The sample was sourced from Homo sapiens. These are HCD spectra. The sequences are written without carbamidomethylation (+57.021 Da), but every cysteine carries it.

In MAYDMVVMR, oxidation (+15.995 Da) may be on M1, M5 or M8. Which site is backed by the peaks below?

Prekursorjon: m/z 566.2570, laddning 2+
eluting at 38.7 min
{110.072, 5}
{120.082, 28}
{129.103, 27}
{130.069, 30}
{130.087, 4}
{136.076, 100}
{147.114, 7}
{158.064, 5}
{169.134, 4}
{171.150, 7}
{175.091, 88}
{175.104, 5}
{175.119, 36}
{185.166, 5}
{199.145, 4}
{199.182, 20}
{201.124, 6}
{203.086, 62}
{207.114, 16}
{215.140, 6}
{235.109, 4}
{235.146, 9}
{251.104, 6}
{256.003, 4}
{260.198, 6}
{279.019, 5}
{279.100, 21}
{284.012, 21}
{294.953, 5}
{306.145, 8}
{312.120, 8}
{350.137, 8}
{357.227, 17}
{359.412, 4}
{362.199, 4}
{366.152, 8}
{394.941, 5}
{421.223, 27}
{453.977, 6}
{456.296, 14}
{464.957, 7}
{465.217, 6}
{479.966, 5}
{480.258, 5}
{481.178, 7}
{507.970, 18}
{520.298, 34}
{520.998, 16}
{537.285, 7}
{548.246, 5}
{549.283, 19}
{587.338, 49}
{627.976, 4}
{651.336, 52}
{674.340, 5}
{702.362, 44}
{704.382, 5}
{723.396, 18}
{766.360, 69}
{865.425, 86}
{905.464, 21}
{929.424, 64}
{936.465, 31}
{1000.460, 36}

The location is M8: MAYDMVVM(+15.99)R. There is a fit between y3 at 421.223 and y4 at 520.298 and M8, and none between y3 at 421.223 and y4 at 520.298 and M5. The ion evidence from b2 at 203.086, y6 at 766.360 and y7 at 929.424 matches a modified M8 and not a modification on M1.

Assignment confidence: 99%
Peak annotations:
ion	m/z
imm(Y)	136.08
a2	175.09
y7-CH4SO	865.43
y6	766.36
y7	929.42
b2	203.09
y5	651.34
y5-CH4SO	587.34
y6-CH4SO	702.36
y8	1000.46
y1	175.12
y4	520.30
y8-CH4SO	936.47
y3	421.22
int YD	279.10
y3-CH4SO	357.23
int AY-CO	207.11
y4-CH4SO	456.30
int AYD	350.14
b3	366.15
b4	481.18
int VV-CO	171.15
int YD-CO	251.10
y7^2	465.22
int AY	235.11
int VV	199.15